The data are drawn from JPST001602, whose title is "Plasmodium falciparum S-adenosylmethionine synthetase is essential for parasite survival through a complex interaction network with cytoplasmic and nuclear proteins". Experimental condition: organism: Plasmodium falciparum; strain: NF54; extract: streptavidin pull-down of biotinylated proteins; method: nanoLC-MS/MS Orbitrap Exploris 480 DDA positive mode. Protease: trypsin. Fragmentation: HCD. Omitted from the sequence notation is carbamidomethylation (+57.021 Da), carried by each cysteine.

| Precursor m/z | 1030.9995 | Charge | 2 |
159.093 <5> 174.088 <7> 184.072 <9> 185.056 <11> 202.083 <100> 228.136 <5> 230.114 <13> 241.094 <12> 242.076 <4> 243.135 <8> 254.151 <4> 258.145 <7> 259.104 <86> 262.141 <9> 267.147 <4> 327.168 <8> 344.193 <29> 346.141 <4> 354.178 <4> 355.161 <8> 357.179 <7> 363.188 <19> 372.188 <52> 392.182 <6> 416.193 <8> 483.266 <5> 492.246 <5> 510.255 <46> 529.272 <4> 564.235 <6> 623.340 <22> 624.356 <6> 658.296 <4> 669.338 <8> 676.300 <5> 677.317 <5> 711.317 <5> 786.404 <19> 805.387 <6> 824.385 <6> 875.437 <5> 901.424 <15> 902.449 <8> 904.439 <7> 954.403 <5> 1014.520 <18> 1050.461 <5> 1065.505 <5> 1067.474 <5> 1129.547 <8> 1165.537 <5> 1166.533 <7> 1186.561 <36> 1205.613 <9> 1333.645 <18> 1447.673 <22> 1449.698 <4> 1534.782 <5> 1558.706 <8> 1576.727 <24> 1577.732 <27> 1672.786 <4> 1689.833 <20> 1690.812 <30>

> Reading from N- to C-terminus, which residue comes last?
Lysine (K)

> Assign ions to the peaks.
174.09	a2
184.07	b2-H2O
185.06	b2-NH3
202.08	b2
241.09	b3-H2O
242.08	b3-NH3
243.14	internal IE
258.15	internal SGI
259.10	b3
262.14	y2
344.19	a4
354.18	b4-H2O
355.16	b4-NH3
357.18	internal IEN
363.19	y3
372.19	b4
392.18	internal IDY
492.25	y4-H2O
510.26	y4
623.34	y5
711.32	b7-NH3
786.40	y6
875.44	b8
901.42	y7
1014.52	y8
1129.55	y9
1186.56	y10
1333.65	y11
1447.67	y12
1558.71	y13-H2O
1576.73	y13
1577.73	y13 isotope
1672.79	y14-NH3
1689.83	y14

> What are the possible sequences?
NSGIIENFGDIDYIFTDK
Confidence in the match: 99%

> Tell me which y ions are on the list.
y2, y3, y4, y5, y6, y7, y8, y9, y10, y11, y12, y13 and y14.

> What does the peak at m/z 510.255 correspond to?
Ion y4 is the peak at m/z 510.255: the last 4 residues (FTDK), charge 1+.